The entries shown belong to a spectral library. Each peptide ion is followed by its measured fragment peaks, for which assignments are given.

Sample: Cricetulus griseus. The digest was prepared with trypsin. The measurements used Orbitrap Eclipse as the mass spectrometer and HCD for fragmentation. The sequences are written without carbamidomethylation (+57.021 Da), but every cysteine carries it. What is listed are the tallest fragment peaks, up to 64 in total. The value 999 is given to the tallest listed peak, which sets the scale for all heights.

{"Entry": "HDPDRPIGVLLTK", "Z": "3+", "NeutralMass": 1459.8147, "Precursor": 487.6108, "Mz": [155.082, 159.076, 175.119, 181.108, 181.789, 183.076, 183.151, 187.071, 197.127, 200.103, 215.140, 226.119, 230.152, 248.160, 253.092, 260.198, 262.138, 300.153, 311.136, 329.669, 330.169, 338.181, 394.724, 395.219, 403.233, 412.727, 443.236, 450.245, 470.733, 472.256, 479.257, 480.256, 483.508, 494.255, 498.834, 516.266, 532.267, 533.292, 550.794, 578.305, 604.871, 605.372, 607.333, 619.304, 646.369, 648.853, 658.334, 662.386, 675.356, 732.388, 775.410, 788.433, 789.415, 848.501, 886.439, 961.591, 1077.637], "RelativeIntensity": [32, 119, 129, 64, 26, 56, 30, 378, 30, 103, 79, 82, 39, 119, 364, 33, 32, 43, 35, 38, 46, 831, 135, 67, 33, 54, 33, 165, 31, 33, 32, 45, 36, 85, 34, 34, 36, 50, 179, 180, 239, 275, 53, 122, 124, 34, 33, 87, 999, 94, 280, 117, 111, 54, 60, 37, 35], "ann": ["", "", "", "", "", "", "", "", "", "", "", "", "y2-H2O", "y2", "b2", "", "", "", "b5^2", "", "", "", "", "", "", "", "", "", "", "", "", "", "", "b9^2", "y9^2", "", "", "", "b10^2", "", "y11^2", "y11^2+i", "b11^2", "", "", "b12-H2O^2", "", "y12^2", "", "", "", "", "", "", "", "", ""]}
Confidence: confident, 99%

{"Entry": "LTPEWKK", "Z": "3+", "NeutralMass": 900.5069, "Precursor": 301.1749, "Mz": [102.055, 110.071, 120.069, 120.080, 125.107, 128.082, 129.102, 130.086, 136.075, 142.122, 143.117, 147.112, 152.107, 155.080, 157.134, 159.092, 169.133, 171.114, 171.149, 173.128, 175.118, 181.097, 187.143, 197.129, 199.107, 199.181, 209.093, 215.139, 219.149, 227.102, 237.133, 240.133, 256.634, 275.206, 278.153, 283.048, 285.010, 288.202, 298.155, 308.155, 308.655, 309.155, 312.161, 315.177, 327.687, 335.189, 335.687, 344.194, 377.707, 385.713, 394.717, 401.231, 413.180, 461.288, 503.229, 512.278, 555.299, 559.287, 572.314, 590.329, 616.307, 617.302, 641.327, 687.378], "RelativeIntensity": [60, 187, 34, 999, 49, 36, 506, 173, 74, 178, 38, 265, 99, 35, 36, 37, 58, 41, 73, 37, 121, 34, 249, 72, 160, 40, 34, 151, 52, 137, 61, 38, 65, 57, 84, 323, 65, 52, 67, 49, 72, 122, 69, 74, 66, 105, 49, 593, 62, 47, 72, 66, 49, 122, 78, 76, 186, 45, 36, 138, 36, 43, 52, 67], "ann": ["imm(E)", "", "", "", "", "", "y1-H2O", "y1-NH3", "", "", "", "y1", "", "", "", "imm(W)", "", "", "", "", "", "", "a2", "b2-H2O", "", "", "", "b2", "", "", "", "", "", "y2", "", "", "", "", "", "", "", "", "", "", "", "y5-H2O^2", "", "y5^2", "", "y6-H2O^2", "y6^2", "", "internal PEW", "y3", "", "", "", "", "y4-H2O", "y4", "", "", "", "y5"]}
Confidence: confident, 99%

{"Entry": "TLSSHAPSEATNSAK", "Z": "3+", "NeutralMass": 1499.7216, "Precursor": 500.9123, "Mz": [153.922, 175.119, 187.144, 215.139, 223.157, 251.153, 294.120, 311.783, 312.129, 383.168, 419.225, 428.594, 459.754, 462.776, 464.898, 473.306, 479.256, 492.256, 520.274, 556.771, 570.360, 591.309, 594.283, 643.803, 745.329, 807.389, 904.430, 905.445, 924.552, 975.477], "RelativeIntensity": [77, 216, 999, 128, 76, 73, 109, 72, 263, 277, 81, 72, 78, 70, 67, 76, 72, 80, 108, 148, 138, 152, 140, 295, 67, 74, 516, 152, 100, 104], "ann": ["", "", "a2", "b2", "", "", "internal SSH-H2O", "", "internal SSH", "internal SSHA", "y4", "", "", "", "", "", "", "", "y5", "y11^2", "", "y6", "", "y13^2", "", "y8", "y9", "", "", "y10"]}
Confidence: confident, 99%